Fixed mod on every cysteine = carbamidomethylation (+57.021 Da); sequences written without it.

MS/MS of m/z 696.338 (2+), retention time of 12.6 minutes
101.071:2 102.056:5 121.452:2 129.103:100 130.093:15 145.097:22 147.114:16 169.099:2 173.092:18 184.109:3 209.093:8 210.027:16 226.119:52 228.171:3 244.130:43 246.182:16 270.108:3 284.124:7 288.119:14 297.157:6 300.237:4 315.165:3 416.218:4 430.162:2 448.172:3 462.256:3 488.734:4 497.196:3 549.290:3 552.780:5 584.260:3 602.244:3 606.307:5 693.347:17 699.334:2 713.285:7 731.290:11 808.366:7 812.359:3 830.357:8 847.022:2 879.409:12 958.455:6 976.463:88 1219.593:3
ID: TADKPADSGSSEVK
Assignment confidence: 0.99
Elemental formula: C56H94N16O25 | Explained intensity: 73% | Cleavages seen: 11 of 13 | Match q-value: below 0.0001 | Protein: Maltooligosaccharide ABC transporter solute-binding lipoprotein (malX, P59213) | Protein positions: 29-42 | Organism: Streptococcus pneumoniae | Order not shown by the fragments: T1-A2, S11-E12
Assignments:
101.071 2 ?
102.056 5 Imm-E
121.452 2 ?
129.103 100 y1-H2O+
130.093 15 ?
145.097 22 a2+
147.114 16 y1+
169.099 2 internal PA
173.092 18 b2+
184.109 3 ?
209.093 8 ?
210.027 16 ?
226.119 52 ?
228.171 3 y2-H2O+
244.130 43 internal DK
246.182 16 y2+
270.108 3 b3-H2O+
284.124 7 internal PAD
288.119 14 b3+
297.157 6 ?
300.237 4 ?
315.165 3 ?
416.218 4 b4+
430.162 2 ?
448.172 3 ?
462.256 3 y4+
488.734 4 y10++
497.196 3 ?
549.290 3 y5+
552.780 5 y11++
584.260 3 ?
602.244 3 ?
606.307 5 y6+
693.347 17 y7+
699.334 2 b7+
713.285 7 ?
731.290 11 ?
808.366 7 y8+
812.359 3 ?
830.357 8 ?
847.022 2 ?
879.409 12 y9+
958.455 6 y10-H2O+
976.463 88 y10+
1219.593 3 y12+

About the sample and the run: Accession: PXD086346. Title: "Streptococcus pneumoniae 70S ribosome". Biological source: Streptococcus pneumoniae TIGR4. The peptides come from proteins digested with trypsin. Analysis was carried out on Q Exactive HF.